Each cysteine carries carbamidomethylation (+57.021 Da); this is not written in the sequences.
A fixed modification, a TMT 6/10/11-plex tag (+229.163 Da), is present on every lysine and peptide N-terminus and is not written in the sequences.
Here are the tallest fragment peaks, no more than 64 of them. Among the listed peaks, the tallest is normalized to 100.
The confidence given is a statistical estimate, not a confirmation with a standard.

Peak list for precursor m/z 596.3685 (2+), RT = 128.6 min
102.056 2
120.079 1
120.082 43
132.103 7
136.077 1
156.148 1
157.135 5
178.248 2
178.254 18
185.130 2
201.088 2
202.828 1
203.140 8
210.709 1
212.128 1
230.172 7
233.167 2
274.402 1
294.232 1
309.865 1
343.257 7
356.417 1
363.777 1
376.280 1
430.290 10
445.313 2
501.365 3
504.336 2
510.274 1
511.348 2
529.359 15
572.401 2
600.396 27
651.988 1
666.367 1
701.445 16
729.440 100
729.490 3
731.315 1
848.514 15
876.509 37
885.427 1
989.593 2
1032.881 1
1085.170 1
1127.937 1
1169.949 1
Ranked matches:
1. LSVAEFIAL, 0.99
Chemical formula: C54[13C]4H95N10[15N]O15 | Backbone bonds with an ion: 8 of 8 | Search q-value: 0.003 | Protein match: Threonine--tRNA ligase (thrS, B8FZH0) | Position in protein: 619-627 | Species: Desulfitobacterium hafniense
Labelled peaks: 102.056 -> imm. E; 120.082 -> imm. F; 132.103 -> y1+; 185.130 -> y2-H2O+; 201.088 -> internal AE; 203.140 -> y2+; 230.172 -> cleaved tag; 343.257 -> b1+; 430.290 -> b2+; 501.365 -> a3+; 511.348 -> b3-H2O+; 529.359 -> b3+; 572.401 -> a4+; 600.396 -> b4+; 701.445 -> a5+; 729.440 -> b5+; 848.514 -> a6+; 876.509 -> b6+; 989.593 -> b7+

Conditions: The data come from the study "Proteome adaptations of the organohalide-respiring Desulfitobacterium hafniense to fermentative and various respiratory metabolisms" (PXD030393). In terms of species, the sample is from Desulfitobacterium hafniense DCB-2. Sample details: strain: DCB-2; material: cells; extract: OFF-Gel peptide fraction; fraction: 01. Enzymatic digestion was performed using trypsin. Fragment spectra were generated by HCD and measured on Orbitrap Fusion Lumos.